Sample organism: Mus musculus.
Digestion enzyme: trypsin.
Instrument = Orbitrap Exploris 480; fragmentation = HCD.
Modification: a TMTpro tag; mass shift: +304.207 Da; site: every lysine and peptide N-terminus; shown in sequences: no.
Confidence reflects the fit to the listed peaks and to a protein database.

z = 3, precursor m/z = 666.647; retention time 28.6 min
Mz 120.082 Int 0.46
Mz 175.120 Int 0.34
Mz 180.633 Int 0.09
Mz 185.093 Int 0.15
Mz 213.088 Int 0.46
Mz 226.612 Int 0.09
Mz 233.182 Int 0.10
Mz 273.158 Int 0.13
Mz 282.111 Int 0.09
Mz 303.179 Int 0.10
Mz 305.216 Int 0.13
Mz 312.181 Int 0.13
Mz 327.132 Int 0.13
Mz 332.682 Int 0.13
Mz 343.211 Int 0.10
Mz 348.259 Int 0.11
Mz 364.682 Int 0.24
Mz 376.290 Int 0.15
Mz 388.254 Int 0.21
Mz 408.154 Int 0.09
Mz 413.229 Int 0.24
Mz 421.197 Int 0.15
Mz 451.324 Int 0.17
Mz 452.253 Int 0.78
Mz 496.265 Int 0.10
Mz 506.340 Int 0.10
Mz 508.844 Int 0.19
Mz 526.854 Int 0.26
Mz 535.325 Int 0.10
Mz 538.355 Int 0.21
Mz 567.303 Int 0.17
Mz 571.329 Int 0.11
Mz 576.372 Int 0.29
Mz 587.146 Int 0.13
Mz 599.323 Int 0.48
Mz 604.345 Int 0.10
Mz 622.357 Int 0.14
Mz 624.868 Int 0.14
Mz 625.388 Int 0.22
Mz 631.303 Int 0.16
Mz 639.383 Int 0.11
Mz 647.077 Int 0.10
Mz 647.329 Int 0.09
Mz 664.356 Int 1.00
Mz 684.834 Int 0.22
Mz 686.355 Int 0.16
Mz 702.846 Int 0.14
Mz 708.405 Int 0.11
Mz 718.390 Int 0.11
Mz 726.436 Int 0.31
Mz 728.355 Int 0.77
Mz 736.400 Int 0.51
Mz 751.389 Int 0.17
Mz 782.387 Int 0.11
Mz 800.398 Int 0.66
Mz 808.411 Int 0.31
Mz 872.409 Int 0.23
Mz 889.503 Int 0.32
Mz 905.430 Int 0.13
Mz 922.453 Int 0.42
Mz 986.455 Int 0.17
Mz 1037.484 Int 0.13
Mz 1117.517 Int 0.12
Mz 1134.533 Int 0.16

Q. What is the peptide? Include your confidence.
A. M[Oxidation]FSNPDNGSPAM[Oxidation]THR
Confidence: 0.99

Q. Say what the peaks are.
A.
120.082	imm. F
175.120	y1
305.216	intact tag
312.181	y2
327.132	int NPD
332.682	y6-CH4SO²⁺
364.682	y6²⁺
413.229	y3
452.253	b1
496.265	y4-CH4SO
535.325	b2-CH4SO
567.303	y5-CH4SO
571.329	a2
599.323	b2
622.357	b3-CH4SO
631.303	y5
664.356	y6-CH4SO
686.355	b3
728.355	y6
736.400	b4-CH4SO
751.389	y7-CH4SO
782.387	b4-H2O
800.398	b4
808.411	y8-CH4SO
872.409	y8
922.453	y9-CH4SO
986.455	y9
1037.484	y10-CH4SO
1134.533	y11-CH4SO

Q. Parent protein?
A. Electrogenic sodium bicarbonate cotransporter 1 (Slc4a4, O88343), residues 237 to 251.

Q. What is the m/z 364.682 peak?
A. That peak, m/z 364.682, is y6²⁺: the last 6 residues (PAMTHR), charge 2+.

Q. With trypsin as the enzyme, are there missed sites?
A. No site was missed.